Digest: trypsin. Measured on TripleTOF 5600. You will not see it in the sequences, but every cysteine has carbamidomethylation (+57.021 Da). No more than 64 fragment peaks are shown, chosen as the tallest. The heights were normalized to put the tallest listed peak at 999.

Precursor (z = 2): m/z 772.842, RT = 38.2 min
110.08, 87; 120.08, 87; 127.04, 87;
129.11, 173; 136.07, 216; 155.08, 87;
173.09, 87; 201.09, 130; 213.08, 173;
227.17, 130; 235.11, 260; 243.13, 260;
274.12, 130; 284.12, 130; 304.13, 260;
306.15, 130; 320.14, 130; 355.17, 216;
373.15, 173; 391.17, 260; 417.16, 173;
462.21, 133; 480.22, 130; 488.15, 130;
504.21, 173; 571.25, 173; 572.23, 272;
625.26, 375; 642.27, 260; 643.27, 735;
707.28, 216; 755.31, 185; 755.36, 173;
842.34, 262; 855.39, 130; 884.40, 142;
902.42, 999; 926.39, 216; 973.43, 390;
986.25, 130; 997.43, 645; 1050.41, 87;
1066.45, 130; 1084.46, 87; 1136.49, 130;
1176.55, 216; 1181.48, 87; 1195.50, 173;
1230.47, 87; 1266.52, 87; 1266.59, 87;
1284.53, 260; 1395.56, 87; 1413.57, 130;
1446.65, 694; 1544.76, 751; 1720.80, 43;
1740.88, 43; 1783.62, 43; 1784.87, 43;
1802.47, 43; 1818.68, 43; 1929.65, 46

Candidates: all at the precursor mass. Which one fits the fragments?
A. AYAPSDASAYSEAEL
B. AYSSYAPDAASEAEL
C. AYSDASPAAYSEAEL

B = AYSSYAPDAASEAEL. Count of matched b and y ions: 6 for A, 11 for B and 5 for C.

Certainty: confident, 99%
Fragment annotation: 173.09: EA-CO internal; 201.09: EA internal; 235.11: b2; 243.13: y2-H2O; 284.12: APD internal; 304.13: b3-H2O; 391.17: b4-H2O; 417.16: SEAE internal; 572.23: b5; 625.26: b6-H2O; 643.27: b6; 884.40: y9-H2O; 902.42: y9; 926.39: b9; 973.43: y10; 997.43: b10; 1066.45: b11-H2O; 1084.46: b11; 1136.49: y11; 1195.50: b12-H2O; 1266.52: b13-H2O; 1284.53: b13; 1395.56: b14-H2O; 1413.57: b14